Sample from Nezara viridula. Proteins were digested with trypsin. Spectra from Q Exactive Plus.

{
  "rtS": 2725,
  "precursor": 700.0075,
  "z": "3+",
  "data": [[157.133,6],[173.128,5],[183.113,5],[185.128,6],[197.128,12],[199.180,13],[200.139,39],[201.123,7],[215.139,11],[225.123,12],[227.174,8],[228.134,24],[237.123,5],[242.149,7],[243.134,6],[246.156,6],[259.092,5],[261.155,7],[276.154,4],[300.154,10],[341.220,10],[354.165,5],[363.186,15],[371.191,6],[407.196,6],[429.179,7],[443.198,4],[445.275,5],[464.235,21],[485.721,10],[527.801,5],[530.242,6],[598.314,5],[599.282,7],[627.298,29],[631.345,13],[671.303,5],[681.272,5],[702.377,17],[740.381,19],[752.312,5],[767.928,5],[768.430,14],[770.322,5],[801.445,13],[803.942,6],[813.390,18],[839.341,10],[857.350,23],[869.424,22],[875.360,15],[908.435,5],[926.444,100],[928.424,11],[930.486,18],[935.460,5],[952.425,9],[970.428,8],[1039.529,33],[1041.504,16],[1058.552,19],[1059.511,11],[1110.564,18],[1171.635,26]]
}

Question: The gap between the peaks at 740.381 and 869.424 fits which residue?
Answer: They sit 129.043 apart, and that matches glutamate (E) (residue mass 129.043).

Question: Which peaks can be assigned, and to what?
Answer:
276.154 y2
363.186 y3
464.235 y4
627.298 y5
740.381 y6
869.424 y7
926.444 y8
1039.529 y9
1110.564 y10
243.134 b2
875.360 b8
908.435 y8-H2O
225.123 b2-H2O
354.165 b3-H2O
770.322 b7-H2O
857.350 b8-H2O
970.428 b9-H2O
215.139 a2
157.133 internal-LA-CO
173.128 internal-SL-CO
183.113 internal-SL-H2O
185.128 internal-LA
201.123 internal-SL
242.149 internal-ALG
259.092 internal-EE
300.154 internal-LGE
371.191 internal-ALGE

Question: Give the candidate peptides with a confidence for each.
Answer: ELEEDTASLALGELYTSEK, 0.99

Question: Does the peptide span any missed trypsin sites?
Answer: It has none.

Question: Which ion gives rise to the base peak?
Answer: Ion y8 is the peak at m/z 926.444: the last 8 residues (GELYTSEK), charge 1+.